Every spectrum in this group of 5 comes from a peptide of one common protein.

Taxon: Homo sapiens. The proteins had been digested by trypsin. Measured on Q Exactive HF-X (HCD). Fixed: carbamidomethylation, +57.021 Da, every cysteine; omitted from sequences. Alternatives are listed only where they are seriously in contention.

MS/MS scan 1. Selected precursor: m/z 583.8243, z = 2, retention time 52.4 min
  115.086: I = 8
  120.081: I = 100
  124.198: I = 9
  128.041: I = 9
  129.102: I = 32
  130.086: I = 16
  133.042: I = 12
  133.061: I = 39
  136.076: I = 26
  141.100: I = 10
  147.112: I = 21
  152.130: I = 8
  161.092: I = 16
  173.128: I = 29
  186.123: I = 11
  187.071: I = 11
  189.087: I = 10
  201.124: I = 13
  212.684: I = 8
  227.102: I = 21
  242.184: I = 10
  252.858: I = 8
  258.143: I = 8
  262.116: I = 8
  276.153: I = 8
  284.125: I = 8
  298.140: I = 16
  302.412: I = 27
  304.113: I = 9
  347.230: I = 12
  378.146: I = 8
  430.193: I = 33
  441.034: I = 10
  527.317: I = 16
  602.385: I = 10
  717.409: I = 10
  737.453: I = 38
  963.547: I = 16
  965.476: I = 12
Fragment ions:
- y1+, 133.061
- b7+, 737.453
- y4+, 430.193
- b9+, 963.547
- b5+, 527.317
- b3-NH3+, 298.140
- y2-NH3+, 187.071
- b2+, 186.123
Candidate peptides:
1. KGEVLPLPEAN | 0.99

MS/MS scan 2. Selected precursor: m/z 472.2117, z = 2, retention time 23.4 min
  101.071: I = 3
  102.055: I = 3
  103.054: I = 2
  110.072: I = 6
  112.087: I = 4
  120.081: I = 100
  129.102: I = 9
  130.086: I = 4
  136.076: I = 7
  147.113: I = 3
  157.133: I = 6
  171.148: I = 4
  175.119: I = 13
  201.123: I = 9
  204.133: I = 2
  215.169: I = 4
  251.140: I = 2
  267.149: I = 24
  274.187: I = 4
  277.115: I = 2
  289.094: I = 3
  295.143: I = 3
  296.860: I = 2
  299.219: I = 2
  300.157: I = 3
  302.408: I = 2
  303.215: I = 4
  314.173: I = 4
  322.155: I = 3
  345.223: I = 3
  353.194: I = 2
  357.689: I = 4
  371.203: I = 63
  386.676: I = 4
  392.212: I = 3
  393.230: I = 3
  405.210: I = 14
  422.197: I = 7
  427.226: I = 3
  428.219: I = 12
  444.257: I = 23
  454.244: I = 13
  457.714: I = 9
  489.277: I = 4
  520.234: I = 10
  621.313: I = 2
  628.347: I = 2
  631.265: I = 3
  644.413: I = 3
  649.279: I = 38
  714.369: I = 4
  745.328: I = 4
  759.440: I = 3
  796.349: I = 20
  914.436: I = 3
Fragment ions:
- F immonium, 120.081
- y5+, 649.279
- a2+, 267.149
- y6+, 796.349
- y3+, 405.210
- y1+, 175.119
- y4+, 520.234
- R-NH3 immonium, 112.087
- b2+, 295.143
- y5-H2O+, 631.265
- E immonium, 102.055
Candidate peptides:
1. FFEDTER | 0.98

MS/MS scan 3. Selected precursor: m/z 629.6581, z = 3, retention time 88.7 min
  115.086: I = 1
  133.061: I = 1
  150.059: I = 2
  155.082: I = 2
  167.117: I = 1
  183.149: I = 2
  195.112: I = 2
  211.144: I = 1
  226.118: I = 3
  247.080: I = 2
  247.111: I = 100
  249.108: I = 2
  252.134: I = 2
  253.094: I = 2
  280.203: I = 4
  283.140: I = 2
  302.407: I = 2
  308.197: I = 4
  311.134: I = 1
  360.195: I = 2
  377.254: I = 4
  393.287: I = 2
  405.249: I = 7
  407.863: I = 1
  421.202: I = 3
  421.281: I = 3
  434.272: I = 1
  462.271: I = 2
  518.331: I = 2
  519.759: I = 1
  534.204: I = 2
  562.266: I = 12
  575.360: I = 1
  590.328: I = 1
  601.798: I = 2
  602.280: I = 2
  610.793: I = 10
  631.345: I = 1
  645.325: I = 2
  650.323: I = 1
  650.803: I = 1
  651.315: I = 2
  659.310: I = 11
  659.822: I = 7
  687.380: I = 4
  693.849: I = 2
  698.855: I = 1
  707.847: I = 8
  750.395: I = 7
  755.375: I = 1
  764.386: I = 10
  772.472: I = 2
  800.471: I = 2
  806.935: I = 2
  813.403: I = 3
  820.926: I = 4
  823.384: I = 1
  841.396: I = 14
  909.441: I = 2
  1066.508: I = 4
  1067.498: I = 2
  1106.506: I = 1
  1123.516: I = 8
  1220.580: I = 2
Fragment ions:
- y2+, 247.111
- b8+, 841.396
- b11++, 562.266
- b12++, 610.793
- b15++, 764.386
- b14++, 707.847
- b11+, 1123.516
- internal PPLP, 405.249
- internal PPL, 308.197
- b10+, 1066.508
- b16++, 820.926
- a8+, 813.403
- internal PQ, 226.118
- internal PPLL, 421.281
- b8++, 421.202
- b12-NH3++, 602.280
- b12+, 1220.580
- b5+, 534.204
- internal PPPLL, 518.331
- y3+, 360.195
- internal PL-CO, 183.149
- internal PQG, 283.140
- b2+, 253.094
- internal GP, 155.082
- y1+, 150.059
- internal GPP, 252.134
- internal PP, 195.112
- b8-H2O+, 823.384
- internal PL, 211.144
- b11-NH3+, 1106.506
- b15-H2O++, 755.375
- b13-NH3++, 650.803
- internal PPLPQG, 590.328
- internal PP-CO, 167.117
Candidate peptides:
1. DHSHGPPLPQGPPPLLPM | 0.99

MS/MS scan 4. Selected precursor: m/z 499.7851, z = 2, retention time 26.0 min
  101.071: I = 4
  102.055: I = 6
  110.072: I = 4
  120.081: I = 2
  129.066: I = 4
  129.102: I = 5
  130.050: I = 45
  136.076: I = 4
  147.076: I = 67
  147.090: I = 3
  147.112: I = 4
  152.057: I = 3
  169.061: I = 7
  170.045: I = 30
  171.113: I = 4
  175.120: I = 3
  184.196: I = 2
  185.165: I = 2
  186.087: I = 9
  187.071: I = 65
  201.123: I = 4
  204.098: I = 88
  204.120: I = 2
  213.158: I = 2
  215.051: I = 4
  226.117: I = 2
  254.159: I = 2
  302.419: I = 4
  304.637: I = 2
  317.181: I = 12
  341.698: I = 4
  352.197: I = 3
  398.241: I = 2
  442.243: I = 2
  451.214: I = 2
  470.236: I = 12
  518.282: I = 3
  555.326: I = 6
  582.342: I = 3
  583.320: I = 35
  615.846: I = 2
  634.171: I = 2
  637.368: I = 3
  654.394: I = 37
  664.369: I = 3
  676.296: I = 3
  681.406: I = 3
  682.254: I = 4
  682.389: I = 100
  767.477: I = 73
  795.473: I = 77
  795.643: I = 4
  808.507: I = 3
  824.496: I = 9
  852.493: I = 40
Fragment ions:
- b6+, 682.389
- y2+, 204.098
- b7+, 795.473
- a7+, 767.477
- y1+, 147.076
- y2-NH3+, 187.071
- y1-NH3+, 130.050
- b8+, 852.493
- a6+, 654.394
- b5+, 583.320
- b4+, 470.236
- y3+, 317.181
- y2-H2O+, 186.087
- a8+, 824.496
- a5+, 555.326
- E immonium, 102.055
- Q immonium, 101.071
- internal IG, 171.113
- b6++, 341.698
- y1-H2O+, 129.066
- internal IV-CO, 185.165
- internal IV, 213.158
- a4+, 442.243
- b2+, 254.159
- b7++, 398.241
Candidate peptides:
1. RPSEIVIGQ | 0.99

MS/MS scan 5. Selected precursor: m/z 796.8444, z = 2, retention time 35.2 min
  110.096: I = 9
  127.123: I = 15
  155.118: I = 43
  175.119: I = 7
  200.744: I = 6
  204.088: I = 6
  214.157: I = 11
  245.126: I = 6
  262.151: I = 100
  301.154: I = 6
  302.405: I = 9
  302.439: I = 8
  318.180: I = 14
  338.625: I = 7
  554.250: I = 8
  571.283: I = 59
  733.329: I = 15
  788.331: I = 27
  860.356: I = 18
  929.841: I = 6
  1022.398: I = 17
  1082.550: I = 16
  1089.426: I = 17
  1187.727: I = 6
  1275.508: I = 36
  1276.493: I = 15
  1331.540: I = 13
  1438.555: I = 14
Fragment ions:
- y2+, 262.151
- y5+, 571.283
- b1+, 155.118
- y10+, 1275.508
- precursor-NH3++, 788.331
- y7+, 860.356
- y9+, 1089.426
- b7+, 1022.398
- b5+, 733.329
- a1+, 127.123
- b2+, 318.180
- y11+, 1438.555
- b10+, 1331.540
- y5-NH3+, 554.250
- y1+, 175.119
- b2-NH3+, 301.154
- y2-NH3+, 245.126
Candidate peptides:
1. [Delta:H(2)C(2)]-KYWNDCEPPDSR | 0.90

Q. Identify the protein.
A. Histidine-rich glycoprotein (HRG, P04196).

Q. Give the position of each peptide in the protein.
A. KYWNDCEPPDSR (84-95), RPSEIVIGQ (96-104), FFEDTER (147-153), DHSHGPPLPQGPPPLLPM (305-322), KGEVLPLPEAN (466-476).

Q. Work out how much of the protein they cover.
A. covered=57; length=525 residues; coverage=11%